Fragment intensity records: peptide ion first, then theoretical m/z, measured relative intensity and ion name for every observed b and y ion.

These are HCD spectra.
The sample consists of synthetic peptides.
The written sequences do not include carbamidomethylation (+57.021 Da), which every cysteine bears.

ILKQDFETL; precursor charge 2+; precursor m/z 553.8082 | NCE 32
132.102; 50.0 (y1)
227.175; 22.0 (b2)
233.150; 100.0 (y2)
299.682; 3.0 (b5^2+)
373.216; 3.0 (b6^2+)
437.737; 6.0 (b7^2+)
483.329; 12.0 (b4)
488.261; 6.0 (b8^2+)
497.266; 3.0 (y8^2+)
598.356; 17.0 (b5)
745.424; 14.0 (b6)
752.346; 2.0 (y6)
874.467; 28.0 (b7)
880.441; 60.0 (y7)
975.515; 18.0 (b8)
993.525; 23.0 (y8)

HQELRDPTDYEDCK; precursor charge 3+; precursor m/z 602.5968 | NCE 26
147.113; 6.0 (y1)
266.125; 16.0 (b2)
307.143; 68.0 (y2)
390.193; 29.0 (b6^2+)
395.167; 5.0 (b3)
422.170; 5.0 (y3)
489.244; 3.0 (b8^2+)
546.757; 30.0 (b9^2+)
628.289; 5.0 (b10^2+)
692.810; 8.0 (b11^2+)
706.312; 10.0 (y11^2+)
714.276; 14.0 (y5)
750.323; 100.0 (b12^2+)
770.833; 29.0 (y12^2+)
779.379; 4.0 (b6)
829.303; 2.0 (y6)
830.339; 9.0 (b13^2+)
834.862; 42.0 (y13^2+)
1027.404; 14.0 (y8)

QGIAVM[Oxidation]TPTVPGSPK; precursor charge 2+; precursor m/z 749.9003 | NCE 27
147.113; 2.0 (y1)
186.087; 11.0 (b2)
244.166; 17.0 (y2)
299.171; 37.0 (b3)
331.198; 2.0 (y3)
370.208; 16.0 (b4)
388.219; 2.0 (y4)
469.277; 7.0 (b5)
485.272; 100.0 (y5)
515.766; 2.0 (y10^2+)
565.300; 4.0 (y11^2+)
584.340; 4.0 (y6)
600.818; 2.0 (y12^2+)
616.312; 4.0 (b6)
657.360; 2.0 (y13^2+)
717.360; 6.0 (b7)
782.441; 44.0 (y8)
883.488; 28.0 (y9)
915.460; 2.0 (b9)
1014.529; 10.0 (b10)
1030.524; 46.0 (y10)
1111.582; 2.0 (b11)
1129.592; 17.0 (y11)
1200.629; 25.0 (y12)
1255.635; 2.0 (b13)
1370.735; 1.0 (y14)

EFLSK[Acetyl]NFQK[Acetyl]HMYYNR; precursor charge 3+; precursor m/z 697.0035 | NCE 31
175.119; 8.0 (y1)
277.118; 31.0 (b2)
289.162; 8.0 (y2)
442.198; 10.0 (y6^2+)
452.225; 19.0 (y3)
527.250; 7.0 (y7^2+)
591.280; 11.0 (y8^2+)
615.289; 35.0 (y4)
664.814; 37.0 (y9^2+)
721.835; 77.0 (y10^2+)
746.329; 35.0 (y5)
806.888; 42.0 (y11^2+)
850.404; 100.0 (y12^2+)
883.388; 61.0 (y6)
906.946; 45.0 (y13^2+)
980.480; 3.0 (y14^2+)
1053.493; 31.0 (y7)
1181.552; 18.0 (y8)
1328.620; 9.0 (y9)
1442.663; 16.0 (y10)

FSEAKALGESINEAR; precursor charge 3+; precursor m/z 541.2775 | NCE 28
175.119; 5.0 (y1)
235.108; 25.0 (b2)
245.124; 3.0 (y4^2+)
246.156; 18.0 (y2)
301.666; 6.0 (y5^2+)
345.182; 4.0 (y6^2+)
364.150; 3.0 (b3)
375.199; 13.0 (y3)
435.187; 3.0 (b4)
438.215; 1.0 (y8^2+)
467.237; 4.0 (b9^2+)
489.242; 100.0 (y4)
510.753; 7.0 (b10^2+)
530.275; 1.0 (y10^2+)
563.282; 3.0 (b5)
594.323; 15.0 (y11^2+)
602.326; 25.0 (y5)
629.841; 28.0 (y12^2+)
634.320; 7.0 (b6)
688.838; 1.0 (b13^2+)
689.358; 42.0 (y6)
694.362; 59.0 (y13^2+)
737.878; 100.0 (y14^2+)
747.404; 9.0 (b7)
804.425; 6.0 (b8)
818.400; 8.0 (y7)
875.422; 37.0 (y8)
933.468; 10.0 (b9)
988.506; 16.0 (y9)
1020.500; 20.0 (b10)
1059.543; 17.0 (y10)
1133.584; 1.0 (b11)
1187.638; 1.0 (y11)

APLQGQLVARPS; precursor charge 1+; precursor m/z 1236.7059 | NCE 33
169.097; 7.0 (b2)
203.103; 7.0 (y2)
282.181; 6.0 (b3)
359.204; 12.0 (y3)
410.240; 26.0 (b4)
430.241; 18.0 (y4)
467.261; 15.0 (b5)
529.309; 12.0 (y5)
595.320; 48.0 (b6)
642.393; 13.0 (y6)
708.404; 68.0 (b7)
770.452; 6.0 (y7)
807.472; 44.0 (b8)
827.473; 17.0 (y8)
878.509; 24.0 (b9)
955.532; 5.0 (y9)
1034.611; 100.0 (b10)
1068.616; 12.0 (y10)
1131.663; 20.0 (b11)

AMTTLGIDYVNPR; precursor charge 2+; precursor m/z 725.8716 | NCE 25
175.119; 1.0 (y1)
203.085; 7.0 (b2)
272.172; 11.0 (y2)
304.133; 7.0 (b3)
386.215; 13.0 (y3)
405.180; 5.0 (b4)
485.283; 6.0 (y4)
518.264; 6.0 (b5)
523.785; 4.0 (y9^2+)
574.309; 2.0 (y10^2+)
575.286; 4.0 (b6)
624.833; 4.0 (y11^2+)
648.346; 12.0 (y5)
688.370; 2.0 (b7)
763.373; 37.0 (y6)
803.397; 2.0 (b8)
876.457; 19.0 (y7)
933.479; 100.0 (y8)
966.460; 1.0 (b9)
1046.563; 24.0 (y9)
1065.529; 1.0 (b10)
1147.611; 12.0 (y10)
1248.658; 9.0 (y11)

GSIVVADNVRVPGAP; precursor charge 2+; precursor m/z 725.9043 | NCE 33
116.071; 35.0 (y1)
187.108; 11.0 (y2)
244.129; 5.0 (y3)
258.145; 48.0 (b3)
341.182; 34.0 (y4)
357.213; 49.0 (b4)
440.250; 5.0 (y5)
456.282; 8.0 (b5)
527.319; 2.0 (b6)
596.352; 24.0 (y6)
668.373; 2.0 (b14^2+)
695.420; 11.0 (y7)
756.389; 2.0 (b8)
809.463; 31.0 (y8)
855.457; 2.0 (b9)
924.490; 40.0 (y9)
995.527; 100.0 (y10)
1011.558; 22.0 (b10)
1094.595; 78.0 (y11)
1110.627; 21.0 (b11)
1193.664; 13.0 (y12)
1264.701; 3.0 (b13)
1335.738; 14.0 (b14)

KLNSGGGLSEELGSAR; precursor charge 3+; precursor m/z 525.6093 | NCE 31
175.119; 5.0 (y1)
246.156; 3.0 (y2)
252.150; 3.0 (y5^2+)
307.666; 1.0 (b7^2+)
333.188; 10.0 (y3)
356.229; 6.0 (b3)
364.208; 1.0 (b8^2+)
390.210; 100.0 (y4)
407.725; 5.0 (b9^2+)
424.709; 1.0 (y8^2+)
443.261; 3.0 (b4)
472.246; 2.0 (b10^2+)
500.283; 2.0 (b5)
503.294; 50.0 (y5)
536.767; 2.0 (b11^2+)
557.304; 3.0 (b6)
614.326; 34.0 (b7)
632.336; 41.0 (y6)
727.410; 27.0 (b8)
761.379; 18.0 (y7)
814.442; 12.0 (b9)
848.411; 19.0 (y8)
943.484; 10.0 (b10)
1072.527; 14.0 (b11)

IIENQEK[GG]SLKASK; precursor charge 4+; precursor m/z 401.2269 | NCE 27
147.113; 17.0 (y1)
217.142; 3.0 (y4^2+)
227.175; 34.0 (b2)
234.145; 23.0 (y2)
273.684; 4.0 (y5^2+)
305.182; 39.0 (y3)
317.200; 26.0 (y6^2+)
356.218; 13.0 (b3)
378.216; 1.0 (y9^3+)
416.230; 3.0 (y10^3+)
433.277; 24.0 (y4)
438.269; 62.0 (y7^2+)
459.244; 10.0 (y11^3+)
470.261; 10.0 (b4)
485.254; 10.0 (b7^2+)
485.932; 4.0 (b12^3+)
496.939; 33.0 (y12^3+)
502.790; 32.0 (y8^2+)
546.361; 11.0 (y5)
566.820; 27.0 (y9^2+)
598.320; 13.0 (b5)
623.841; 100.0 (y10^2+)
633.393; 34.0 (y6)
688.362; 88.0 (y11^2+)
875.531; 7.0 (y7)
1004.573; 6.0 (y8)